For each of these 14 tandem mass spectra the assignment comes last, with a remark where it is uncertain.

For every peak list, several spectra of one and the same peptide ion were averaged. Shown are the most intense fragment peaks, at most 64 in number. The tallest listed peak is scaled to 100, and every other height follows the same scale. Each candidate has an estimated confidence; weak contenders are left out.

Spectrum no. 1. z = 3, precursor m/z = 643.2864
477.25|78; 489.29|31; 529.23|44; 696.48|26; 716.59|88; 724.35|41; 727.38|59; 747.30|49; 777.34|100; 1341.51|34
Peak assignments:
- 1341.51: y12
- 777.34: y14 2+
Matches:
- DC(cam)VLVDDM(ox)IDTGGTLC(cam)K (60%)

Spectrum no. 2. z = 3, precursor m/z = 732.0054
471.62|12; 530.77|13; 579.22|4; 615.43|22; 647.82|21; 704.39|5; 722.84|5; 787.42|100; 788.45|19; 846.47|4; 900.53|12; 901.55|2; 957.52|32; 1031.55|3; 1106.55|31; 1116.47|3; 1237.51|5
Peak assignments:
- 615.43: y5
- 787.42: y7
- 900.53: y8
- 957.52: y9
- 1106.55: y10
- 1237.51: b10
- 647.82: b11 2+
- 704.39: b12 2+
- 788.45: y7 iso1
- 901.55: y8 iso1
Matches:
- LHVHDENNEC(mmts)GIGDVVEIR (90%)

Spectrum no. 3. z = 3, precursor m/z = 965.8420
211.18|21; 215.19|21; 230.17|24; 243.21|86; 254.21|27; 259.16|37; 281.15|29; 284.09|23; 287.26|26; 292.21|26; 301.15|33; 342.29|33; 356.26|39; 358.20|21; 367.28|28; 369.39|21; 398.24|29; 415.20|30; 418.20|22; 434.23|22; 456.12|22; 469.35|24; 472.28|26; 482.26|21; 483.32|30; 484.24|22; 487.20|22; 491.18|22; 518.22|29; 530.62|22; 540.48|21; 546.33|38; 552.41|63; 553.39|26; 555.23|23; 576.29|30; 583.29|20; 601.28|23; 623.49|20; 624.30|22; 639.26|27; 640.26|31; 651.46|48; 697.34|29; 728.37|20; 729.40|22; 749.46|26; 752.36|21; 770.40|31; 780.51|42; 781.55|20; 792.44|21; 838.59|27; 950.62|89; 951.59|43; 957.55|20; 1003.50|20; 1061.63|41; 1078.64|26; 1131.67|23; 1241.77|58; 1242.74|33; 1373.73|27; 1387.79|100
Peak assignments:
- 367.28: y3
- 552.41: y5
- 651.46: y6
- 780.51: y7
- 950.62: y9
- 1078.64: y10
- 1241.77: y11
- 243.21: b2
- 356.26: b3
- 838.59: b9
- 230.17: y2-H2O
- 1061.63: y10-NH3
- 215.19: a2
- 553.39: y5 iso1
- 781.55: y7 iso1
- 951.59: y9 iso1
- 1242.74: y11 iso1
Matches:
- LELPSGAGLTADSTPLMYQGLEVGQL(+6)TK (90%)

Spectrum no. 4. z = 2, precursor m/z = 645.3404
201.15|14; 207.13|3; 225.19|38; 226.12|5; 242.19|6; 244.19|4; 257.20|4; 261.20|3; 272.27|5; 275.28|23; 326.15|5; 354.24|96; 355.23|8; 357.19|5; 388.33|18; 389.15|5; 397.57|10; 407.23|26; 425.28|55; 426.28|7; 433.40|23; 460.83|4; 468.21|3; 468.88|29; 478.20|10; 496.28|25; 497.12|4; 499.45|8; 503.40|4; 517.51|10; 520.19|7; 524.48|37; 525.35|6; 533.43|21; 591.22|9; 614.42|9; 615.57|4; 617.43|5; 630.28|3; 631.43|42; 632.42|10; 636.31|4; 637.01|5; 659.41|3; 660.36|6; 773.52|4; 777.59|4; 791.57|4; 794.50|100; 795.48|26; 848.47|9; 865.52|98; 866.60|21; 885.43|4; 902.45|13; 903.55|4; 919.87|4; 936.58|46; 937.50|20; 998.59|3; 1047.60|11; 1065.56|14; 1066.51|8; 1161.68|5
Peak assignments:
- 275.28: y2
- 388.33: y3
- 517.51: y4
- 631.43: y5
- 794.50: y6
- 865.52: y7
- 433.40: y7 2+
- 936.58: y8
- 468.88: y8 2+
- 1065.56: y9
- 533.43: y9 2+
- 225.19: b2
- 354.24: b3
- 425.28: b4
- 496.28: b5
- 659.41: b6
- 773.52: b7
- 902.45: b8
- 257.20: y2-H2O
- 499.45: y4-H2O
- 614.42: y5-NH3
- 848.47: y7-NH3
- 1047.60: y9-H2O
- 524.48: y9-H2O 2+
- 1161.68: y10-NH3
- 207.13: b2-H2O
- 407.23: b4-H2O
- 478.20: b5-H2O
- 885.43: b8-NH3
- 998.59: b9-NH3
- 326.15: a3
- 355.23: b3 iso1
- 389.15: y3 iso1
- 426.28: b4 iso1
- 497.12: b5 iso1
- 615.57: y5-NH3 iso1
- 632.42: y5 iso1
- 795.48: y6 iso1
- 866.60: y7 iso1
- 903.55: b8 iso1
- 937.50: y8 iso1
- 1066.51: y9 iso1
Matches:
- E(pyro)IEAAYNELKK (99%)

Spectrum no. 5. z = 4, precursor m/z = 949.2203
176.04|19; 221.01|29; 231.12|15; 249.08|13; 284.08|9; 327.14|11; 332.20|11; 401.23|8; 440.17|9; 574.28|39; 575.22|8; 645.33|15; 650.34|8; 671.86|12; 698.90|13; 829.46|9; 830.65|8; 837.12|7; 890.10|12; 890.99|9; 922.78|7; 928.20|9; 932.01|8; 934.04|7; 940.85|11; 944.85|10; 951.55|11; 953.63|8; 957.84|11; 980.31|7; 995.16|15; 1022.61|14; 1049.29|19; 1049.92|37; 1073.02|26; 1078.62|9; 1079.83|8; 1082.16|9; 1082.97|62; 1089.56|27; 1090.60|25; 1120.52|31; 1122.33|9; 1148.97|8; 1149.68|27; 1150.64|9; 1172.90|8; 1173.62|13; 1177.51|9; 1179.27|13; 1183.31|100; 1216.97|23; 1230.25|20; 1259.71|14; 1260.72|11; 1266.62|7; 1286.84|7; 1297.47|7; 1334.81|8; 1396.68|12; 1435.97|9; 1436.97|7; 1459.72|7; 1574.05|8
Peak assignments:
- 574.28: y5
- 645.33: y6
- 829.46: y8
- 1089.56: y10
- 1259.71: y12
- 1396.68: y13
- 698.90: y13 2+
- 837.12: y15 2+
- 1073.02: y20 2+
- 1172.90: y22 2+
- 890.10: y25 3+
- 928.20: y26 3+
- 995.16: y28 3+
- 1049.29: y29 3+
- 1082.16: y30 3+
- 1148.97: y32 3+
- 249.08: b2
- 231.12: b2-H2O
- 332.20: b3-H2O
- 944.85: precursor-H2O 4+
- 575.22: y5 iso1
- 1260.72: y12 iso1
Matches:
- FTTSLVYLSDHGESLGEN(deam)GIYLHGLPYAIAPDSQK (99%)

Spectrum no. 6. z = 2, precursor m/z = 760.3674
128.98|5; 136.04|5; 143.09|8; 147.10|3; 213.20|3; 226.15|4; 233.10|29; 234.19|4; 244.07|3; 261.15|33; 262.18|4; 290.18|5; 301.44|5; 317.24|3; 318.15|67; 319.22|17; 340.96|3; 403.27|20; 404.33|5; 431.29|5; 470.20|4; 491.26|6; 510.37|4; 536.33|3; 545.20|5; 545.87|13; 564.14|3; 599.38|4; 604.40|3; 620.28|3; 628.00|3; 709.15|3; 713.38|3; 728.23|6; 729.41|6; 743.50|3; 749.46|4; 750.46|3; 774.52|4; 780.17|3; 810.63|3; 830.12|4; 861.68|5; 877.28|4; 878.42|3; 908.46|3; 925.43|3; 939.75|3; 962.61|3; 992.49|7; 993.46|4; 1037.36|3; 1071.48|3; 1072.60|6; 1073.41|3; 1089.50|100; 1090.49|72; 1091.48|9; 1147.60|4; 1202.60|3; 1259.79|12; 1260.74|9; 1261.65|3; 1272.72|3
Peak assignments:
- 147.10: y1
- 491.26: y4
- 620.28: y5
- 749.46: y6
- 992.49: y8
- 1089.50: y9
- 1202.60: y10
- 318.15: b3
- 431.29: b4
- 1071.48: y9-H2O
- 510.37: b5-H2O
- 233.10: a2
- 290.18: a3
- 403.27: a4
- 261.15: y2 or b2
- 1259.79: y11 or b11
- 993.46: y8 iso1
- 1090.49: y9 iso1
Matches:
- LFGIPDQEEETNK (99%)

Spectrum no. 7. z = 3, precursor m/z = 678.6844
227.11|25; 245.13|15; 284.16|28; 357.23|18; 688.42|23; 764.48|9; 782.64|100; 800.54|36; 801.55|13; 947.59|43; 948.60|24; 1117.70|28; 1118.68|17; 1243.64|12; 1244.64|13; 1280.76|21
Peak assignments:
- 800.54: y8
- 947.59: y9
- 1117.70: y11
- 1280.76: y12
- 782.64: y15 2+
- 357.23: b3
- 227.11: b2-NH3
- 801.55: y8 iso1
- 948.60: y9 iso1
- 1118.68: y11 iso1
Matches:
- DQLNPGEYGLFL(+6)GTAHPAK (90%)

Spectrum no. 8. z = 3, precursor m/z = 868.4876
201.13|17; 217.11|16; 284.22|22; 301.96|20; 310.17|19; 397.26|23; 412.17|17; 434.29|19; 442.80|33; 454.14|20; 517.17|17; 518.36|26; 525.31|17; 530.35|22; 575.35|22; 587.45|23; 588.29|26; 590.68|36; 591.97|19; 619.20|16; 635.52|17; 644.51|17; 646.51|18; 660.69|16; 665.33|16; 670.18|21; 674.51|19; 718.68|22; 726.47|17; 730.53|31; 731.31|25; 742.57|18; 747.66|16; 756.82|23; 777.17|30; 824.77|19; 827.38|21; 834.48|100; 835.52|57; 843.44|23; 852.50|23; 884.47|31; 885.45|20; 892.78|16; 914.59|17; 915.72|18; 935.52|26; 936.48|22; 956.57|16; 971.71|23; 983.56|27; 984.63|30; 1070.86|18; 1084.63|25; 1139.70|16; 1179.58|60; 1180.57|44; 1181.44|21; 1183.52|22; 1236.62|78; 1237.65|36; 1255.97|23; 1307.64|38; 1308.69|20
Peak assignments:
- 434.29: y4
- 834.48: y8
- 935.52: y9
- 1179.58: y11
- 1236.62: y12
- 1307.64: y13
- 824.77: y17 2+
- 201.13: b2
- 730.53: b7
- 843.44: b8
- 956.57: b9
- 1084.63: b11
- 835.52: y8 iso1
- 1180.57: y11 iso1
- 1237.65: y12 iso1
- 1308.69: y13 iso1
Matches:
- ISPLVGYLLAGVLAGPFTPGFVADTK (90%)

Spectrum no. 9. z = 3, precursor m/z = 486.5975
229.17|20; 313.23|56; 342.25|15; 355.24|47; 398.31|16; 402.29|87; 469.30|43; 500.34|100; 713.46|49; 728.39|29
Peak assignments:
- 402.29: y4
- 355.24: b7-H2O 2+
Matches:
- QLSIADVMTPGGIR (60%)

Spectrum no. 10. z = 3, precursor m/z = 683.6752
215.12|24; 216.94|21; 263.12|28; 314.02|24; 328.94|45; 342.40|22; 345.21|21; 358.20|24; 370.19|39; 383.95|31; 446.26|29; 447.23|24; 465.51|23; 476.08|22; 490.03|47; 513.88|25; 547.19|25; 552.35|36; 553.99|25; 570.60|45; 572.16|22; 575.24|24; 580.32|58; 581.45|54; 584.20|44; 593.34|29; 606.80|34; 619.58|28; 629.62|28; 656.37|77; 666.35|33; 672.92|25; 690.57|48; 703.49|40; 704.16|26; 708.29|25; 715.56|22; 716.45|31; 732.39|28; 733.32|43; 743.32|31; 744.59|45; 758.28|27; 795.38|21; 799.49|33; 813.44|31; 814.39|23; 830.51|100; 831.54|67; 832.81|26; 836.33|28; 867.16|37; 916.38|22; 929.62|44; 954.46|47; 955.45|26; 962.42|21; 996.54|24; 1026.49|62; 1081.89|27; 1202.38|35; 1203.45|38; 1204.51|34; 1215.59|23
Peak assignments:
- 345.21: y3
- 446.26: y4
- 656.37: y6
- 328.94: y6 2+
- 743.32: y7
- 830.51: y8
- 929.62: y9
- 465.51: y9 2+
- 1026.49: y10
- 513.88: y10 2+
- 263.12: b2
- 580.32: b4
- 831.54: y8 iso1
Matches:
- FDMWLENSPVSSPLTGLR (99%)

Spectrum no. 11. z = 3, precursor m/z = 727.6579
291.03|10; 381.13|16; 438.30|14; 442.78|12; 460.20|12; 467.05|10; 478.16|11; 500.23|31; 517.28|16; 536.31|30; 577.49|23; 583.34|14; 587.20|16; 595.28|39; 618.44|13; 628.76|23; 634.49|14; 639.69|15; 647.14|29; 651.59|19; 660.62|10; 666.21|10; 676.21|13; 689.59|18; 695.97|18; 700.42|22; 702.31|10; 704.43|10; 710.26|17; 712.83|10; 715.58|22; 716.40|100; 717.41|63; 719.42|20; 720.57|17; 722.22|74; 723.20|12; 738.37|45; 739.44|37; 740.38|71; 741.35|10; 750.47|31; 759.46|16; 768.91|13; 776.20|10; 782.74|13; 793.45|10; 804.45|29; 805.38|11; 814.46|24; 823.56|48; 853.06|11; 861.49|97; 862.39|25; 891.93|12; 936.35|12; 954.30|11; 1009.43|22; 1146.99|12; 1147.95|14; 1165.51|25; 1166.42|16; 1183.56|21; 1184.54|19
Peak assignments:
- 517.28: y5
- 618.44: y6
- 804.45: y7
- 861.49: y8
- 651.59: y12 2+
- 823.56: y15 2+
- 891.93: y16 2+
- 595.28: y16 3+
- 536.31: b5
- 793.45: b7
- 1009.43: b9
- 1183.56: b11
- 689.59: b13 2+
- 1165.51: b11-H2O
- 583.34: b11-H2O 2+
- 460.20: y4 or b13 3+
- 805.38: y7 iso1
- 1166.42: b11-H2O iso1
- 1184.54: b11 iso1
Matches:
- Q(pyro)VSTHEQSESSHGWTGPSTR (99%)

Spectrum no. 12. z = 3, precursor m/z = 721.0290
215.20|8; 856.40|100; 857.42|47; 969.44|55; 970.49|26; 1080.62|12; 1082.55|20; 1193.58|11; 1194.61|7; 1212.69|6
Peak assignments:
- 856.40: y7
- 969.44: y8
- 1082.55: y9
- 1193.58: y10-H2O
- 857.42: y7 iso1
- 970.49: y8 iso1
- 1194.61: y10-H2O iso1
Matches:
- M(ox)QTQKPTL(+6)ELLTC(cam)EGAYR (60%)

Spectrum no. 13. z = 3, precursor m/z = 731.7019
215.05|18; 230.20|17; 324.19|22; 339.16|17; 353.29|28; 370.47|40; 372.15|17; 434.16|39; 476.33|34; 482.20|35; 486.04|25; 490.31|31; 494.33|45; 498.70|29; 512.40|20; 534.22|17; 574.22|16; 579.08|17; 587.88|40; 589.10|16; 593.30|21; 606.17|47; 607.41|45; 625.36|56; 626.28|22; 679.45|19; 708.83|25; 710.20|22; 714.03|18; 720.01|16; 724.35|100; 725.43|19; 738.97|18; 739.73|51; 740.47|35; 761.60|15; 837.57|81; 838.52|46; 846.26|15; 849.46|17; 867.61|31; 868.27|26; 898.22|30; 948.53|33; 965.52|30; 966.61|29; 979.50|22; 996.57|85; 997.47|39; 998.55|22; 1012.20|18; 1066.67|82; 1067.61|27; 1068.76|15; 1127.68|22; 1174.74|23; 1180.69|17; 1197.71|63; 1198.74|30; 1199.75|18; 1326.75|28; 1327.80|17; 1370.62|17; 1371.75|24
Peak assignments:
- 476.33: y4
- 837.57: y7
- 965.52: y8
- 1066.67: y9
- 534.22: y9 2+
- 1197.71: y10
- 1326.75: y11
- 324.19: b3
- 512.40: b5
- 625.36: b6
- 370.47: b7 2+
- 867.61: b8
- 434.16: b8 2+
- 996.57: b9
- 498.70: b9 2+
- 1127.68: b10
- 1180.69: y10-NH3
- 494.33: b5-H2O
- 849.46: b8-H2O
- 979.50: b9-NH3
- 626.28: b6 iso1
- 838.52: y7 iso1
- 997.47: b9 iso1
- 1067.61: y9 iso1
- 1198.74: y10 iso1
- 1327.80: y11 iso1
Matches:
- HSVSTLNQEMTQL(+6)NQETVK (99%)

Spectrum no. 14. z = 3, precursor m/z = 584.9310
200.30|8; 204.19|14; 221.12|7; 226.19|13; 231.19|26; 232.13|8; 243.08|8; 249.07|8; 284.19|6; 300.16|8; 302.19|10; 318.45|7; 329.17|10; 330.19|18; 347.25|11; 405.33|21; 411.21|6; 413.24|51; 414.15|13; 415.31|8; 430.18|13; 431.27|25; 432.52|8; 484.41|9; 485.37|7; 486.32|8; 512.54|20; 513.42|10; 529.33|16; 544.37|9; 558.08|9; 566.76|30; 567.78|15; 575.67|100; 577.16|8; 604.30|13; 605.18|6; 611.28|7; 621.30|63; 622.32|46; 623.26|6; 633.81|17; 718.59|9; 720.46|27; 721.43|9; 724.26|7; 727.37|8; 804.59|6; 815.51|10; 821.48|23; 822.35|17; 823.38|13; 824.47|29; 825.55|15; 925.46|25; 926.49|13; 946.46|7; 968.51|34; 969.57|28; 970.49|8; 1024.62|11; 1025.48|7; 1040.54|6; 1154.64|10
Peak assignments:
- 243.08: y2
- 300.16: y3
- 824.47: y8
- 925.46: y9
- 1024.62: y10
- 577.16: y11 2+
- 633.81: y12 2+
- 411.21: y4-NH3
- 604.30: y6-H2O
- 284.19: b3-NH3
- 330.19: a4
- 605.18: y6-H2O iso1
- 825.55: y8 iso1
- 926.49: y9 iso1
- 1025.48: y10 iso1
Matches:
- NADGELEVTTTGHQGSH (99%)

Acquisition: The sample was sourced from Escherichia coli. The spectra were recorded with HCD fragmentation. Fragment masses are of low resolution, good to about 0.5 m/z.